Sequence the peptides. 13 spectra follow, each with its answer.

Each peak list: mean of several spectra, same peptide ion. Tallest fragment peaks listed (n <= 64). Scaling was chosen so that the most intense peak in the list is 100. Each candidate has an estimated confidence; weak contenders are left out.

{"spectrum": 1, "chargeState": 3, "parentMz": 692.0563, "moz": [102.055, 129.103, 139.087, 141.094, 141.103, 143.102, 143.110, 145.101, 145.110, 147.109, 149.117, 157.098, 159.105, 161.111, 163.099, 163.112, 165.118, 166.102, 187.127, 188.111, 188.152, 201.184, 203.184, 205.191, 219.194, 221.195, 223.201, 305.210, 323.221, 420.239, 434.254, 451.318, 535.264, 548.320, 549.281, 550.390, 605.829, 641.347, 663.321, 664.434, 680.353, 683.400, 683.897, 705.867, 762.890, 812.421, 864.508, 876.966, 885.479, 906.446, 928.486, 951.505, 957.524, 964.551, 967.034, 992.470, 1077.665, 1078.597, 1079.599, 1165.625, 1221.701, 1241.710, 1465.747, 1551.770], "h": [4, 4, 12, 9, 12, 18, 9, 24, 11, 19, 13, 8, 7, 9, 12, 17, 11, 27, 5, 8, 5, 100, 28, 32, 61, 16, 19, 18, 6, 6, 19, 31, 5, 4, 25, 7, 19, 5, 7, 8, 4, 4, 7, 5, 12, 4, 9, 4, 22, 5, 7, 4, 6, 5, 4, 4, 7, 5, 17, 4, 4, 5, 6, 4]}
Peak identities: 102.055 imm. E | 305.210 intact tag | 434.254 b1 | 451.318 y1 | 548.320 b4^2 | 549.281 b2 | 550.390 y2 | 605.829 b5^2 | 641.347 b6^2 | 663.321 b3 | 664.434 y3 | 705.867 b7^2 | 762.890 b8^2 | 812.421 b9^2 | 864.508 y5 | 1078.597 b4-NH3
Matches:
1) [iTRAQ8plex]-EDNK[iTRAQ8plex]DAENVK[iTRAQ8plex] | 0.99
Explained intensity: 22%
From protein: D-methionine-binding lipoprotein MetQ (metQ, P28635)
Taxon: Escherichia coli

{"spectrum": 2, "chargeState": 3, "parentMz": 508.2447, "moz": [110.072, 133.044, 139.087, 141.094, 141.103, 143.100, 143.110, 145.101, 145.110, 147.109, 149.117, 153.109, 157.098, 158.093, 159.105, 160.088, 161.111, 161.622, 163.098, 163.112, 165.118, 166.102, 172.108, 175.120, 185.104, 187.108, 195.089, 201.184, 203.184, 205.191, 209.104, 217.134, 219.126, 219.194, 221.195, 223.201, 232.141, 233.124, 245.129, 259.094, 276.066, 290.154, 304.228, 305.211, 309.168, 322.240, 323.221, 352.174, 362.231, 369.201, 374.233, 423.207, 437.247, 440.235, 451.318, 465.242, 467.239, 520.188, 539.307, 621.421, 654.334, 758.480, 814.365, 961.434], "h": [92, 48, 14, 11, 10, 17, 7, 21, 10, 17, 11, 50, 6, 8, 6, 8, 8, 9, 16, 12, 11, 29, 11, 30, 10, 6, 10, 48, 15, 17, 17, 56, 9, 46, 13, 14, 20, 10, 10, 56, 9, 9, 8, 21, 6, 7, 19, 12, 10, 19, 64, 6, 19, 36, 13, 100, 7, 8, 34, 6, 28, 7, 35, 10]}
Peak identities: 110.072 imm. H | 133.044 imm. C(cam) | 158.093 y1-NH3 | 175.120 y1 | 185.104 y3^2 | 232.141 y2 | 305.211 intact tag | 352.174 y3-NH3 | 369.201 y3 | 423.207 y4-NH3 | 437.247 a1 | 440.235 y4 | 465.242 b1 | 520.188 int. PFC[Carbamidomethyl]D | 539.307 y5 | 654.334 y6 | 814.365 y7 | 961.434 y8
Matches:
1) [iTRAQ8plex]-C[Carbamidomethyl]PFC[Carbamidomethyl]DVAHGR | 0.99
Explained intensity: 41%
From protein: Lipoyl synthase (lipA, P60716)
Taxon: Escherichia coli

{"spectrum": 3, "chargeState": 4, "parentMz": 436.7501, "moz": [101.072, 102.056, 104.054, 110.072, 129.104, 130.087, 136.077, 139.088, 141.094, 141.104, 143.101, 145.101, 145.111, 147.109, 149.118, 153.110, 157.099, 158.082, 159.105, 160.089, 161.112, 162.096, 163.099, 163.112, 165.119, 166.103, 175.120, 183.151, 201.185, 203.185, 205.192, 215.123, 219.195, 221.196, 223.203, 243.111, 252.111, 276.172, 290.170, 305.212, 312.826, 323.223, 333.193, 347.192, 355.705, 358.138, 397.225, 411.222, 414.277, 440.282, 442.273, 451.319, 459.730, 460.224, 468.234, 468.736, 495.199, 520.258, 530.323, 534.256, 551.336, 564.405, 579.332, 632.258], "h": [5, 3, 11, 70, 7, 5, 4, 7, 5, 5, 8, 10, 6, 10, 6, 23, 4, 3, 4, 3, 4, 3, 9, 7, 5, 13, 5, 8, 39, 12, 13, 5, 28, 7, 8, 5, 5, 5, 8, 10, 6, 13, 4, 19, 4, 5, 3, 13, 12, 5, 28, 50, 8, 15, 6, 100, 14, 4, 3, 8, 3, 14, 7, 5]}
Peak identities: 101.072 imm. Q | 104.054 imm. M | 110.072 imm. H | 243.111 int. NQ | 252.111 int. HN | 290.170 b2^2 | 305.212 intact tag | 312.826 b5^3 | 347.192 b3^2 | 358.138 int. NQD | 411.222 b4^2 | 414.277 a1 | 442.273 b1 | 451.319 y1 | 459.730 b5-H2O^2 | 460.224 b5-NH3^2 | 468.736 b5^2 | 495.199 int. HNQD | 534.256 b6^2 | 551.336 a2 | 564.405 y2 | 579.332 b2
Matches:
1) [iTRAQ8plex]-HHNQDMIIK[iTRAQ8plex] | 0.99
Explained intensity: 56%
From protein: Ribosome maturation factor RimM (rimM, P0A7X6)
Taxon: Escherichia coli

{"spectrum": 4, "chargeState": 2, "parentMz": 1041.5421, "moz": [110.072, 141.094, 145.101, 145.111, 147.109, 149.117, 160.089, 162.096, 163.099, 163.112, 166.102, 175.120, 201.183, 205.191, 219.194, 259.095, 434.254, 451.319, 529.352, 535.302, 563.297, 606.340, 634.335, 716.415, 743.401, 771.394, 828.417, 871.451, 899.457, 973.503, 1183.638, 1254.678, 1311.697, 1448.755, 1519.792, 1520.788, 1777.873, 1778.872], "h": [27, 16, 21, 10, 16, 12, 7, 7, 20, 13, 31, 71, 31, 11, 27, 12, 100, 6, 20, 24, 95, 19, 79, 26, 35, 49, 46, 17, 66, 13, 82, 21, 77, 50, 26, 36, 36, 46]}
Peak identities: 110.072 imm. H | 175.120 y1 | 259.095 int. EE | 434.254 b1 | 529.352 y5 | 535.302 a2 | 563.297 b2 | 606.340 a3 | 634.335 b3 | 743.401 a4 | 771.394 b4 | 828.417 b5 | 871.451 a6 | 899.457 b6 | 973.503 y9 | 1183.638 y11 | 1254.678 y12 | 1311.697 y13 | 1448.755 y14 | 1519.792 y15 | 1520.788 y15 iso1
Matches:
1) [iTRAQ8plex]-EEAHGAPLGEEEVALAR | 0.99
Explained intensity: 74%
From protein: Transketolase 2 (tktB, P33570)
Taxon: Escherichia coli

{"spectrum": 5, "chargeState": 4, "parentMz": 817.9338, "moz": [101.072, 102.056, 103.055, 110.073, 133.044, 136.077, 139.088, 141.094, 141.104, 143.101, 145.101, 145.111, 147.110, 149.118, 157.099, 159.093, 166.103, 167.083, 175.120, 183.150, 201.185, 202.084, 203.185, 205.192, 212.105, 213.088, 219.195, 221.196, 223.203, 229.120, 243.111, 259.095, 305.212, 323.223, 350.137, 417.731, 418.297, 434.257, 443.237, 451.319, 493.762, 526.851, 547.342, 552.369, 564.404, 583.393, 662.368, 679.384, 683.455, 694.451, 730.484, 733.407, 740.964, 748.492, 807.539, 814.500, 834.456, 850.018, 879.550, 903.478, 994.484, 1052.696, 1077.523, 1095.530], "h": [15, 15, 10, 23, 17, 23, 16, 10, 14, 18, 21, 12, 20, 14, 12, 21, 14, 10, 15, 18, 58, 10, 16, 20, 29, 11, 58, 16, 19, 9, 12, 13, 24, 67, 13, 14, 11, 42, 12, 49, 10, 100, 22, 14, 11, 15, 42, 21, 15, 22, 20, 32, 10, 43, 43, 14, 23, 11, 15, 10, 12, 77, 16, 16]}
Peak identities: 101.072 imm. Q | 102.056 imm. E | 133.044 imm. C(cam) | 175.120 y1 | 305.212 intact tag | 434.257 b1 | 547.342 b2 | 662.368 b3 | 733.407 b4 | 834.456 b5 | 994.484 b6 | 1077.523 b7-H2O | 1095.530 b7
Matches:
1) [iTRAQ8plex]-EIDATC[Carbamidomethyl]TFSNQAFDSLIPSLK[iTRAQ8plex]FR | 0.90
Explained intensity: 20%
From protein: Putative ABC transporter arginine-binding protein 2 (artI, P30859)
Taxon: Escherichia coli

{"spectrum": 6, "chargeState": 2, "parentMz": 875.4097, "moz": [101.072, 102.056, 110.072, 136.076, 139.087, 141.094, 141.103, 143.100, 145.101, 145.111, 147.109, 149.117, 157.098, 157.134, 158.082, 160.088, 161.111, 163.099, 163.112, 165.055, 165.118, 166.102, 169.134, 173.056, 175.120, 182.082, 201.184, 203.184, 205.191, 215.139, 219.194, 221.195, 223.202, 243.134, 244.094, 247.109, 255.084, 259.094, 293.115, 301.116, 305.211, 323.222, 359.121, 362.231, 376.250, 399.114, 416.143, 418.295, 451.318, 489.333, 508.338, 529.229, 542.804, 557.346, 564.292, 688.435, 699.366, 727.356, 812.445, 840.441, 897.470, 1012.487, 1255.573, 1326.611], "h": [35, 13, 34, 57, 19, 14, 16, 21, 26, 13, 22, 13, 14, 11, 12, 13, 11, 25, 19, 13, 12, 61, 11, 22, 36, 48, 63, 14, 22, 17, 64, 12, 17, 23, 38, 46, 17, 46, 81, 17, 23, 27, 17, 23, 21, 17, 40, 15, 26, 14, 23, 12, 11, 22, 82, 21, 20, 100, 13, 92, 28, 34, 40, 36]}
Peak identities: 101.072 imm. Q | 102.056 imm. E | 136.076 imm. Y | 182.082 y1 | 293.115 y2-H2O | 301.116 int. GDQ | 305.211 intact tag | 359.121 int. DQD | 362.231 b1 | 416.143 int. GDQD | 564.292 b3 | 699.366 a4 | 727.356 b4 | 812.445 a5 | 840.441 b5 | 897.470 b6 | 1012.487 b7 | 1255.573 b9 | 1326.611 b10
Matches:
1) [iTRAQ8plex]-GSDYIGDQDAIEY | 0.99
Explained intensity: 44%
From protein: Succinate dehydrogenase flavoprotein subunit (sdhA, P0AC41)
Taxon: Escherichia coli

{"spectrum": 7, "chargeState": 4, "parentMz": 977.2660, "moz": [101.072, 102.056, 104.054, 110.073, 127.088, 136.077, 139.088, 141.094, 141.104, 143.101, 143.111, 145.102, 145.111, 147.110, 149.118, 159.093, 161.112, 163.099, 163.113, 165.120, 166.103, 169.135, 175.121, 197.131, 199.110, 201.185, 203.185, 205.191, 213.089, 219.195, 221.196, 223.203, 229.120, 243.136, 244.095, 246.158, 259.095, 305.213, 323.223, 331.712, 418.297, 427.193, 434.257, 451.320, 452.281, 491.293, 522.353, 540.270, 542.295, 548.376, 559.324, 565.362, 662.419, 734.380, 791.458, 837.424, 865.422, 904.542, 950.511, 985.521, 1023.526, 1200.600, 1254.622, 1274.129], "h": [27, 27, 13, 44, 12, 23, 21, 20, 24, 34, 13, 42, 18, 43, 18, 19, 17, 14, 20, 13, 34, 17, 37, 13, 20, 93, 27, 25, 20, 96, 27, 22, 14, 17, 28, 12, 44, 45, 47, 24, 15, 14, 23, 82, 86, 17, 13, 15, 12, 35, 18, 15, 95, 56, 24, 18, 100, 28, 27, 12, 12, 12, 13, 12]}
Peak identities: 101.072 imm. Q | 102.056 imm. E | 305.213 intact tag | 331.712 y3^2 | 451.320 y1 | 452.281 b1 | 565.362 y2 | 662.419 y3 | 791.458 y4 | 904.542 y5 | 985.521 b12^2 | 1200.600 b16^2 | 1274.129 b17^2
Matches:
1) [iTRAQ8plex]-FPEGTSEEQIDK[iTRAQ8plex]TVDDFINEVIEPNK[iTRAQ8plex] | 0.90
Explained intensity: 26%
From protein: Uncharacterized protein YggL (yggL, P38521)
Taxon: Escherichia coli

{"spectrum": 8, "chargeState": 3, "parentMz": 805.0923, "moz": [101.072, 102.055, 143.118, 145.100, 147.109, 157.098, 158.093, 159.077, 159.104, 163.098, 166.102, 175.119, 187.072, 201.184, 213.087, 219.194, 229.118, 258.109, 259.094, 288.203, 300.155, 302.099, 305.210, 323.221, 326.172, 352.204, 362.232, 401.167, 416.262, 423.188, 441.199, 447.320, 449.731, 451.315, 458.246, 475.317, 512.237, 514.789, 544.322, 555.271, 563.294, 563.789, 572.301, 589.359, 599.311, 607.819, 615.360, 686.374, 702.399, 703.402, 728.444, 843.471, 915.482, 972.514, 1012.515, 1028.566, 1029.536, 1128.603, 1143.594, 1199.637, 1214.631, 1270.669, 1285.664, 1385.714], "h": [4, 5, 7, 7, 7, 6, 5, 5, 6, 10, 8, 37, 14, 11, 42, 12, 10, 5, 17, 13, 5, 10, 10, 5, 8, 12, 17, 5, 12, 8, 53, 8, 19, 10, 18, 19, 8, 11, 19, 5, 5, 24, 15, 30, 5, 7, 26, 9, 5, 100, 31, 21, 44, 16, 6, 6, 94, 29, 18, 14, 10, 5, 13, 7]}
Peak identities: 101.072 imm. Q | 102.055 imm. E | 157.098 int. VG | 158.093 y1-NH3 | 159.077 int. DA-CO | 175.119 y1 | 187.072 int. DA | 213.087 int. PD | 229.118 int. DL | 258.109 int. DAA | 288.203 y2 | 300.155 int. LDA | 302.099 int. GED | 305.210 intact tag | 326.172 int. PDL | 362.232 b1 | 401.167 int. VGED | 416.262 y3 | 441.199 int. PDLD | 447.320 a2 | 475.317 b2 | 512.237 int. PDLDA | 544.322 y4 | 589.359 b3 | 615.360 y5 | 686.374 b4-NH3 | 703.402 b4 | 728.444 y6 | 843.471 y7 | 915.482 b6 | 972.514 y8 | 1012.515 y9-NH3 | 1028.566 b7 | 1029.536 y9 | 1128.603 y10 | 1143.594 b8 | 1199.637 y11 | 1214.631 b9 | 1270.669 y12 | 1285.664 b10 | 1385.714 y13
Matches:
1) [iTRAQ8plex]-GLNNPDLDAAVGEDLAQQLR | 0.99
Explained intensity: 77%
From protein: Peptide chain release factor RF3 (prfC, P0A7I4)
Taxon: Escherichia coli

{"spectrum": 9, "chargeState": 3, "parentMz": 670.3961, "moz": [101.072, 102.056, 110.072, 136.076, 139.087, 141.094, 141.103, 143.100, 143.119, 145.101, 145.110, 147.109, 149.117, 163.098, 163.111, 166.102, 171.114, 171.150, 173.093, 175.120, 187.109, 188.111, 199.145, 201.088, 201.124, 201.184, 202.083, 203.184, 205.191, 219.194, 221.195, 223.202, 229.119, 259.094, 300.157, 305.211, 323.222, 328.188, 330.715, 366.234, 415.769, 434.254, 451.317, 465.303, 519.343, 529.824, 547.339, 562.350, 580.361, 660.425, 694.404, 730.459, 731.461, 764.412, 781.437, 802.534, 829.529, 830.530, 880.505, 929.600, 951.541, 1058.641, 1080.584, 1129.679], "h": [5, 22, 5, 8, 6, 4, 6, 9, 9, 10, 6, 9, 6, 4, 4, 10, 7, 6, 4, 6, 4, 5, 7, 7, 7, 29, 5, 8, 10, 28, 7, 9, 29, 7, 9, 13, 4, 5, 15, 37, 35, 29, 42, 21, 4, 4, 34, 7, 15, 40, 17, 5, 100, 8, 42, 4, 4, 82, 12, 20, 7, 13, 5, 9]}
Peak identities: 102.056 imm. E | 143.119 int. AV-CO | 171.114 int. AV | 171.150 int. VV-CO | 173.093 int. EA-CO | 187.109 int. VS | 199.145 int. VV | 201.088 int. EA | 201.124 int. VE-CO | 202.083 int. SN | 229.119 int. VE | 300.157 int. VEA | 305.211 intact tag | 328.188 int. VVE | 434.254 b1 | 451.317 y1 | 519.343 a2 | 547.339 b2 | 562.350 y2-H2O | 580.361 y2 | 660.425 b3 | 694.404 y3 | 731.461 b4 | 764.412 y4-NH3 | 781.437 y4 | 802.534 a5 | 830.530 b5 | 880.505 y5 | 929.600 b6 | 951.541 y6 | 1058.641 b7 | 1080.584 y7 | 1129.679 b8
Matches:
1) [iTRAQ8plex]-EILAVVEAVSNEK[iTRAQ8plex] | 0.99
Explained intensity: 65%
From protein: Transcription termination/antitermination protein NusA (nusA, P0AFF6)
Taxon: Escherichia coli

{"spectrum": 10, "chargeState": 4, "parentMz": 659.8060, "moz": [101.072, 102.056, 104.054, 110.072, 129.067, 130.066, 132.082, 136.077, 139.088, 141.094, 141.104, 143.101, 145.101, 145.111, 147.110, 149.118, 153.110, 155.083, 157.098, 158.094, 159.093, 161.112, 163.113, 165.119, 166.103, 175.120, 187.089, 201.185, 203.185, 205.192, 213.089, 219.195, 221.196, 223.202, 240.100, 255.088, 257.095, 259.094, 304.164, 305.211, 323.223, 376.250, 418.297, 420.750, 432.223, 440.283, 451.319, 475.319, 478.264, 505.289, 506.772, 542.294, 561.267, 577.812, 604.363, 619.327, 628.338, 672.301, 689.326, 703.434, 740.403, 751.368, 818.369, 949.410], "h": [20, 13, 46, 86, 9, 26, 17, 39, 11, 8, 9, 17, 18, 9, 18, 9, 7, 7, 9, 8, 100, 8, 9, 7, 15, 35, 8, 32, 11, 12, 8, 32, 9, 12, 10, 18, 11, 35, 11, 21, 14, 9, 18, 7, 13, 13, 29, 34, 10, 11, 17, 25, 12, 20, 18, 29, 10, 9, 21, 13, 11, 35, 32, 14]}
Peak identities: 101.072 imm. Q | 102.056 imm. E | 104.054 imm. M | 110.072 imm. H | 129.067 int. GA | 158.094 y1-NH3 | 159.093 imm. W | 175.120 y1 | 304.164 y2 | 305.211 intact tag | 418.297 b1 | 420.750 b5^2 | 432.223 y3 | 475.319 b2 | 478.264 b6^2 | 506.772 b7^2 | 542.294 b8^2 | 561.267 y4 | 577.812 b9^2 | 604.363 b3 | 619.327 b10-H2O^2 | 628.338 b10^2 | 672.301 y5-NH3 | 689.326 y5 | 703.434 b4 | 751.368 b12^2 | 818.369 y6 | 949.410 y7
Matches:
1) [iTRAQ8plex]-IGEVHDGAATMDWMEQEQER | 0.99
Explained intensity: 56%
From protein: Elongation factor G (fusA, P0A6M8)
Taxon: Escherichia coli

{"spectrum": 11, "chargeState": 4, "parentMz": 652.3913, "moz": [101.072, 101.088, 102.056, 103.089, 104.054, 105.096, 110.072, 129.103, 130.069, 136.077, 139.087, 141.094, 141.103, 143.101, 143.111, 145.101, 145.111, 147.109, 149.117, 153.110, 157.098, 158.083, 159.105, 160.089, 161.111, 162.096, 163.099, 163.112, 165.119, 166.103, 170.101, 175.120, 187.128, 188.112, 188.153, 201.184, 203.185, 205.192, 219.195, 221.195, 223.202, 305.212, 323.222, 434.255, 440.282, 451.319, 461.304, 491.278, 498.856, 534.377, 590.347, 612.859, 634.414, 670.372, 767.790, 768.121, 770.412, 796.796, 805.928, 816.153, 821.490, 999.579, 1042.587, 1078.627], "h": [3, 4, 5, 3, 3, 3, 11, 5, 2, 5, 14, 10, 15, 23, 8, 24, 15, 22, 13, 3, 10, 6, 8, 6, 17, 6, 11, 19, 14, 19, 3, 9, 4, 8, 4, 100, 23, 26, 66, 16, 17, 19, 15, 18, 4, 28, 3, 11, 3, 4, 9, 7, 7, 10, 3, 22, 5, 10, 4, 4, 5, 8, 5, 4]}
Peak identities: 102.056 imm. E | 305.212 intact tag | 434.255 b1 | 451.319 y1 | 491.278 b2 | 498.856 y3^2 | 534.377 y4^2 | 590.347 b3 | 612.859 b6^2 | 634.414 y6^2 | 670.372 b7^2 | 770.412 b9^2 | 805.928 b10^2 | 1078.627 b12^2
Matches:
1) [iTRAQ8plex]-EGVSK[iTRAQ8plex]DDAEALK[iTRAQ8plex]K[iTRAQ8plex] | 0.90
Explained intensity: 17%
From protein: Large ribosomal subunit protein bL12 (rplL, P0A7K2)
Taxon: Escherichia coli

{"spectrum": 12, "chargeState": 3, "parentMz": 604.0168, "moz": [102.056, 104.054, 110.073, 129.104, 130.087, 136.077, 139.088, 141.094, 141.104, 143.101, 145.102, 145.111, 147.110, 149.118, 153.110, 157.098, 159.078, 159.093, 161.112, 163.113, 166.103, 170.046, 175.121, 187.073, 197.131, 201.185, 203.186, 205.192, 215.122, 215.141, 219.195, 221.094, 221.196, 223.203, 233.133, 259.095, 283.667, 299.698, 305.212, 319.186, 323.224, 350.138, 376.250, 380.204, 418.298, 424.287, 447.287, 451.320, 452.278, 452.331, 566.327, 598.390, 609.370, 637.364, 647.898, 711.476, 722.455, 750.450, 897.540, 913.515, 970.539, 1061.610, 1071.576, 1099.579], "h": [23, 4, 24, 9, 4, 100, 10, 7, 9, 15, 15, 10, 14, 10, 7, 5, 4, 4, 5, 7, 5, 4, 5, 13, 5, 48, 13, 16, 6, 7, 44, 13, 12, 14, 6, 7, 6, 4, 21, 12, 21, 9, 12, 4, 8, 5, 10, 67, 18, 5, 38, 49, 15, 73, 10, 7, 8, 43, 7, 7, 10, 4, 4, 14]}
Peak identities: 102.056 imm. E | 136.077 imm. Y | 159.078 int. GE-CO | 187.073 int. GE | 221.094 int. YG | 299.698 y2^2 | 305.212 intact tag | 350.138 int. YGE | 424.287 a1 | 451.320 y1 | 452.278 b1 | 452.331 y1 iso1 | 566.327 b2 | 598.390 y2 | 609.370 a3 | 637.364 b3 | 711.476 y3 | 722.455 a4 | 750.450 b4 | 897.540 y5 | 913.515 b5 | 970.539 b6 | 1071.576 a7 | 1099.579 b7
Matches:
1) [iTRAQ8plex]-FNALYGEIFK[iTRAQ8plex] | 0.99
Explained intensity: 56%
From protein: Tryptophan--tRNA ligase (trpS, P00954)
Taxon: Escherichia coli

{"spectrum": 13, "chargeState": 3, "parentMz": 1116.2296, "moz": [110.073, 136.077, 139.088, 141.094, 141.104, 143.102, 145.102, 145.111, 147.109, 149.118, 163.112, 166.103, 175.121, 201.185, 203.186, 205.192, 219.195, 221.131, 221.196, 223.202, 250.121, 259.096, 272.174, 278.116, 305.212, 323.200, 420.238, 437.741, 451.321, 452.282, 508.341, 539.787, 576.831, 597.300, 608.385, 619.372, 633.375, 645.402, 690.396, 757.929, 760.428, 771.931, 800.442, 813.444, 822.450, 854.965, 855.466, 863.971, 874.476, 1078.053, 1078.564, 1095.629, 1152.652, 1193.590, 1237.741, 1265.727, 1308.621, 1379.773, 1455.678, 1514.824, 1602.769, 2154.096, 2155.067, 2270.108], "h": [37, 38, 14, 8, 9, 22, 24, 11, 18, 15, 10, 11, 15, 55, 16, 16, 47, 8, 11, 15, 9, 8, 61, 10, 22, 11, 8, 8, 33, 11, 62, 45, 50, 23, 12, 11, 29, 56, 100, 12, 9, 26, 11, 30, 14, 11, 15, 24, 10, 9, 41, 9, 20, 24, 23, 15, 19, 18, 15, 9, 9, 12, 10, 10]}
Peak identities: 110.073 imm. H | 136.077 imm. Y | 250.121 int. NY-CO | 278.116 int. NY | 305.212 intact tag | 323.200 y3^2 | 437.741 y5^2 | 451.321 y1 | 452.282 b1 | 508.341 y2 | 539.787 y7^2 | 576.831 b8^2 | 597.300 y8^2 | 608.385 b2 | 633.375 b9^2 | 645.402 y3 | 690.396 b10^2 | 760.428 y4 | 771.931 b11^2 | 813.444 b12-H2O^2 | 822.450 b12^2 | 863.971 b13-H2O^2 | 874.476 y5 | 1078.564 y7 | 1095.629 b7 | 1152.652 b8 | 1193.590 y8 | 1237.741 a9 | 1265.727 b9 | 1308.621 y9 | 1379.773 b10 | 1455.678 y10 | 1602.769 y11 | 2154.096 b16 | 2155.067 b16 iso1
Matches:
1) [iTRAQ8plex]-FRPYVGAGINYTTFFDN[Deamidated]GFNDHGK[iTRAQ8plex] | 0.99
Explained intensity: 64%
From protein: Outer membrane protein W (ompW, P0A915)
Taxon: Escherichia coli

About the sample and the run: In terms of species, the sample is from Escherichia coli. Fragmentation used: HCD.